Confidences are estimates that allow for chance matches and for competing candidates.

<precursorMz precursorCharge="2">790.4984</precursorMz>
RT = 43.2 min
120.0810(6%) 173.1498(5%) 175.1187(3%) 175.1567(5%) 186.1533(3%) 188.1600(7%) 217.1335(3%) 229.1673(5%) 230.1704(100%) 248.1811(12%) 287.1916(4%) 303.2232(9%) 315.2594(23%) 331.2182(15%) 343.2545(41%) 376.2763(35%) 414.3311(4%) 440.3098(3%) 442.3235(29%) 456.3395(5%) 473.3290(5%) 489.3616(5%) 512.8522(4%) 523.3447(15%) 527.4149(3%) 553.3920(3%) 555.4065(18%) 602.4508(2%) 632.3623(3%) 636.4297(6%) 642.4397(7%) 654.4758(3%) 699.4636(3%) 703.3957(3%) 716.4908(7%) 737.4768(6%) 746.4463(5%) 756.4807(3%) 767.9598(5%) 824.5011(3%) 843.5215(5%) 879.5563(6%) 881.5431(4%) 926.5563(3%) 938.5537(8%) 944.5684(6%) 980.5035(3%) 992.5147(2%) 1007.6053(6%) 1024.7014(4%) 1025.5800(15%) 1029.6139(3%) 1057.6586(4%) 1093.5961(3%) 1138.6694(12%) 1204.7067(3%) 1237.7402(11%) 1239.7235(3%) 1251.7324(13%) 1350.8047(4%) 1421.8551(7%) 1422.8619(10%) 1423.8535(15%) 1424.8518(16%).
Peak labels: 376.28 is y1; 523.34 is y2; 636.43 is y3; 737.48 is y4; 824.50 is y5; 881.54 is y6; 938.55 is y7; 1025.58 is y8; 1138.67 is y9; 1237.74 is y10; 343.25 is b1; 442.32 is b2; 555.41 is b3; 642.44 is b4; 699.46 is b5; 756.48 is b6; 843.52 is b7; 944.57 is b8; 1057.66 is b9; 1204.71 is b10; 926.56 is b8-H2O; 315.26 is a1; 414.33 is a2; 527.41 is a3; 120.08 is imm(F); 230.17 is tag ion
Match: [TMT6plex]-IVLSGGSTLFK[TMT6plex]
Assignment confidence: 0.99
Mods: a TMT 6/10/11-plex tag on the N-terminus and a TMT 6/10/11-plex tag on K11
Formula: C68[13C]8H128N14[15N]2O19
Theoretical neutral mass: 1578.9751 Da
Intensity explained: 63%
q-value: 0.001
Measured neutral mass: 1578.982 Da
Residues whose order the peaks leave open: none

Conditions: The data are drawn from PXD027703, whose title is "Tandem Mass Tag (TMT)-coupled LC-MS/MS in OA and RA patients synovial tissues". The biological source of the sample is Homo sapiens. Protease used: trypsin. Fragment spectra were generated by HCD and measured on Q Exactive.